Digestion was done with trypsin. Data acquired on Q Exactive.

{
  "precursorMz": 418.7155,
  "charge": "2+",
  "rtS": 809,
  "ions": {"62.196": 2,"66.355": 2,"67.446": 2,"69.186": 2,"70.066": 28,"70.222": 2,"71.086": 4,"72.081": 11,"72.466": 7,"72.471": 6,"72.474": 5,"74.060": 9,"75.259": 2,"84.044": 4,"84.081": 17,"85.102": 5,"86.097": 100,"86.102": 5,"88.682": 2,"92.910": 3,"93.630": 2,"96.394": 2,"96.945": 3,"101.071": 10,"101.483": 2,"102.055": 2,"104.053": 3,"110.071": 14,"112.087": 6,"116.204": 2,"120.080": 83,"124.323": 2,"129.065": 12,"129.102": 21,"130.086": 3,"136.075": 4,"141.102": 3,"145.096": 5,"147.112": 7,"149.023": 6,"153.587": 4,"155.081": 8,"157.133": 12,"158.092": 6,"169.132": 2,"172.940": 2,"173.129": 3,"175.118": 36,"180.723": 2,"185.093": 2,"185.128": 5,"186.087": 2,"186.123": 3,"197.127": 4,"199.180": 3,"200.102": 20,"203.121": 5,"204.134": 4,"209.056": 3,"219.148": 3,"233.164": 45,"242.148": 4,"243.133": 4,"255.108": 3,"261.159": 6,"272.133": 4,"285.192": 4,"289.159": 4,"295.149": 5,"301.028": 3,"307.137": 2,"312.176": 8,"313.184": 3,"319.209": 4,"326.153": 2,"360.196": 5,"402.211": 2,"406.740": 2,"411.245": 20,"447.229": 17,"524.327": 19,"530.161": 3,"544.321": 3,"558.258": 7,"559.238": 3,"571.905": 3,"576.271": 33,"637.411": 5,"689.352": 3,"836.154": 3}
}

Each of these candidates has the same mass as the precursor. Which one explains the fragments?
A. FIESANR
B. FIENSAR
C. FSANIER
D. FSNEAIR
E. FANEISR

A.

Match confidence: 99%
Peak labels: 175.12 -> y1, 289.16 -> y2, 360.20 -> y3, 447.23 -> y4, 576.27 -> y5, 689.35 -> y6, 261.16 -> b2, 158.09 -> y1-NH3, 272.13 -> y2-NH3, 558.26 -> y5-H2O, 559.24 -> y5-NH3, 233.16 -> a2, 186.09 -> internal-AN, 243.13 -> internal-IE, 84.04 -> Imm-E-H2O, 86.10 -> Imm-L/I, 102.06 -> Imm-E, 112.09 -> Imm-R-NH3, 120.08 -> Imm-F
Likely interfering peptide: AGALLVHR [z=2] - 129.07 -> b2, 200.10 -> b3, 312.18 -> y2, 313.18 -> b4, 411.25 -> y3, 524.33 -> y4, 637.41 -> y5